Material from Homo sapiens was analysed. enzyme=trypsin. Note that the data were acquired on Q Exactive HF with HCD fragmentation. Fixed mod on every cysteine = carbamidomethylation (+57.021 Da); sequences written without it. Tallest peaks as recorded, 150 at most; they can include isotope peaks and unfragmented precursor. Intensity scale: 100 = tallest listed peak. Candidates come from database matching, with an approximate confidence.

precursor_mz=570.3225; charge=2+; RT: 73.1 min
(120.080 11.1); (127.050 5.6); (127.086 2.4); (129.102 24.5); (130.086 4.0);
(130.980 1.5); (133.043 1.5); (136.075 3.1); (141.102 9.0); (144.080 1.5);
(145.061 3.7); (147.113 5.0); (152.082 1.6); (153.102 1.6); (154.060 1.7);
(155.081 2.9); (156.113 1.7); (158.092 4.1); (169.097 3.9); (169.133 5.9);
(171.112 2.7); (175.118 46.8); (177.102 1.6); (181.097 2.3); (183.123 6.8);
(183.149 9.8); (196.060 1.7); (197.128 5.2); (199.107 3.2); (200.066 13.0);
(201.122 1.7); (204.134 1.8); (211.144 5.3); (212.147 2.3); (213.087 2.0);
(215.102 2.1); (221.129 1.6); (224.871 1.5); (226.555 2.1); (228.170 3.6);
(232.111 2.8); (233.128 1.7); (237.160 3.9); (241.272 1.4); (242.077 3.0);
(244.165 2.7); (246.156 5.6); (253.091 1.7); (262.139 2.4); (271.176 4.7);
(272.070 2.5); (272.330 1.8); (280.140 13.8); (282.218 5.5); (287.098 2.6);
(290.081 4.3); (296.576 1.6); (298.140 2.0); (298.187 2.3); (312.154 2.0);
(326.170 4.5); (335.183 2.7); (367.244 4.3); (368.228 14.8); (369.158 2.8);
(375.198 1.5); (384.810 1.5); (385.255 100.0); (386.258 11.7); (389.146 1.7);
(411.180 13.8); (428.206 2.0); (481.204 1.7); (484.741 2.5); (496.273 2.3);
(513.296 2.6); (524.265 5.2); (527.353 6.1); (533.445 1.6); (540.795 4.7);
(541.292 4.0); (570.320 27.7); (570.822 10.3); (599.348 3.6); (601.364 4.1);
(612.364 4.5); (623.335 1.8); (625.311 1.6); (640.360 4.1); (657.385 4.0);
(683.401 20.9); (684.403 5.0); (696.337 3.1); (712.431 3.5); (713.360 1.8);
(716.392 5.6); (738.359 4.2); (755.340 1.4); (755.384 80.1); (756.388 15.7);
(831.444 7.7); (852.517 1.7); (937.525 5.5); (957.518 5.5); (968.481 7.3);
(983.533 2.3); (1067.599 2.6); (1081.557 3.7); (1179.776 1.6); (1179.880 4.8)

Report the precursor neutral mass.
Using (m/z − 1.00728) × 2, the mass is 1138.630 Da.

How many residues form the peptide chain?
Length: 10 residues.

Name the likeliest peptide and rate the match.
[+26.0157]-RGGMIVDPLR
P(correct): 0.90

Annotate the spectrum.
y1-NH3 158.092, y1 175.118, b1 183.123, int. PL-CO 183.149, int. PL 211.144, int. DP 213.087, int. VD 215.102, b5-H2O(2+) 262.139, y2-NH3 271.176, b3-NH3 280.140, int. VDP 312.154, int. DPL 326.170, y3-H2O 367.244, y3-NH3 368.228, y3 385.255, y3+i 386.258, b4-NH3 411.180, b4 428.206, b5-NH3 524.265, precursor(2+) 570.320, precursor(2+)+i 570.822, y5 599.348, a6 612.364, b6-NH3 623.335, b6 640.360, y6 712.431, b7-NH3 738.359, b7 755.384, b7+i 756.388, y9 957.518

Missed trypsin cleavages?
Number missed: 1, directly after R1.

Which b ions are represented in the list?
b1, b4, b6 and b7.

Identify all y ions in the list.
y1, y3, y5, y6 and y9.